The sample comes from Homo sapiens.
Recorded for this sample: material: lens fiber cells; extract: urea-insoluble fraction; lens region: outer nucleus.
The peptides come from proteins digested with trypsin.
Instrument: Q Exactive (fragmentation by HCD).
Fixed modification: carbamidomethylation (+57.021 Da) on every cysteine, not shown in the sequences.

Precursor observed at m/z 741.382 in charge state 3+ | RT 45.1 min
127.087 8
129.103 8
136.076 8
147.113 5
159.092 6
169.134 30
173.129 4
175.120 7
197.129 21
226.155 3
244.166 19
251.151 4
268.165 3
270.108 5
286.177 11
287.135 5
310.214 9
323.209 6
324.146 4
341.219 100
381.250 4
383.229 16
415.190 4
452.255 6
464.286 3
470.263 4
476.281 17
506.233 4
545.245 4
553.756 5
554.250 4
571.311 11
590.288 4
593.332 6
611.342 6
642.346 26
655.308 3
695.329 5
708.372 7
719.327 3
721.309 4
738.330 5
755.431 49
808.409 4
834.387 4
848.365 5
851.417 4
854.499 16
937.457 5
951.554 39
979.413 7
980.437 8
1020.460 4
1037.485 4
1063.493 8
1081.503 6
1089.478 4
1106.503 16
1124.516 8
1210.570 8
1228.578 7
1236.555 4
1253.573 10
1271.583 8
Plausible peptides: {"DK(+43.01)QWHLEGSFPVLATEPPK": "good, 85%", "none of these": "speculative, 15%"}
Formula: C102H152N26O30 | Calculated mass: 2221.1168 Da | Explained intensity: 77% | Source protein: Beta-crystallin B1 (CRYBB1, P53674) | Position in protein: 234-252 | Protein's organism: Homo sapiens | Order not shown by the fragments: D1-K2, Q3-H5, E7-G8
Labelled peaks:
ion	m/z
y1-H2O	129.103
y1	147.113
immonium W	159.092
int(PV-CO)	169.134
int(PV)	197.129
y2-H2O	226.155
y2	244.166
int(HL)	251.151
int(LAT-H2O)	268.165
b2-NH3	270.108
int(LAT)	286.177
b2	287.135
int(PVL)	310.214
y3-H2O	323.209
int(WH)	324.146
y3	341.219
int(PVLA)	381.250
y4-H2O	452.255
y4	470.263
y9++	476.281
b9-H2O++	553.756
b9-NH3++	554.250
y5	571.311
y11++	593.332
int(PVLATE)	611.342
y6	642.346
b5-NH3	721.309
b5	738.330
y7	755.431
b6-NH3	834.387
b6	851.417
y8	854.499
y9	951.554
b8-NH3	1020.460
b8	1037.485
b9-H2O	1106.503
b9	1124.516
b10-H2O	1253.573
b10	1271.583